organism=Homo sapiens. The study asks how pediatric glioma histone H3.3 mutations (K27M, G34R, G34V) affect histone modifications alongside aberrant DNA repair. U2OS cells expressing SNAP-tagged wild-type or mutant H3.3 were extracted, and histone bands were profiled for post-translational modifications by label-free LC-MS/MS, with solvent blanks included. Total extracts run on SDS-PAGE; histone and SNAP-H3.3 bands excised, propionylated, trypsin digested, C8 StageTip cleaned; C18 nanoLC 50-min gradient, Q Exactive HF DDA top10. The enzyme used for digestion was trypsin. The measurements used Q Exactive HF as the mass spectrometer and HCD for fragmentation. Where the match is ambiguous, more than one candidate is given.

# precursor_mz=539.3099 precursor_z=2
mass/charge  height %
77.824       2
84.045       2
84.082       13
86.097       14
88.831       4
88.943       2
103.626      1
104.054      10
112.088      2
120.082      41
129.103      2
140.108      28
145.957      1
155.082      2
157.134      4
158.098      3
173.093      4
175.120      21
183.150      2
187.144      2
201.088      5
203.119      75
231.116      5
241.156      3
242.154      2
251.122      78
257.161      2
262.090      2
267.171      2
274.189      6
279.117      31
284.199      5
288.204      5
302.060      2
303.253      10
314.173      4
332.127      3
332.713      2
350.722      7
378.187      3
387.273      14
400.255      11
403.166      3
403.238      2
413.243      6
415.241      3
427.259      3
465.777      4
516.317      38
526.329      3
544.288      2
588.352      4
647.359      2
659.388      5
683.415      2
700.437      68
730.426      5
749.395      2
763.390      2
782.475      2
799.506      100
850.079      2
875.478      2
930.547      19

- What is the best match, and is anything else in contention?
  FMVK(prop)EIVR (confidence 90%)

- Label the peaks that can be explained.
  imm. E-H2O at 84.05, imm. L/I at 86.10, imm. M at 104.05, imm. R-NH3 at 112.09, imm. F at 120.08, y(1) at 175.12, internal MV at 231.12, a(2) at 251.12, y(2)-NH3 at 257.16, y(2) at 274.19, b(2) at 279.12, internal VK(prop) at 284.20, internal K(prop)E at 314.17, y(5) 2+ at 350.72, b(3) at 378.19, y(3) at 387.27, y(6) 2+ at 400.26, internal VK(prop)E at 413.24, internal MVK(prop) at 415.24, internal K(prop)EI at 427.26, y(7) 2+ at 465.78, y(4) at 516.32, internal VK(prop)EI at 526.33, y(5)-NH3 at 683.42, y(5) at 700.44, y(6)-NH3 at 782.48, y(6) at 799.51, y(7) at 930.55

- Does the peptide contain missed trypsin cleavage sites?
  None were missed.

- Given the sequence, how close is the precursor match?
  The theoretical m/z is 539.3099, which gives an error of 0.0 ppm.

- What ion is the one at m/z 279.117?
  Peak at m/z 279.117, assigned b(2): the first 2 residues (FM), charge 1+.

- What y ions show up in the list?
  y1, y2, y3, y4, y5, y6 and y7.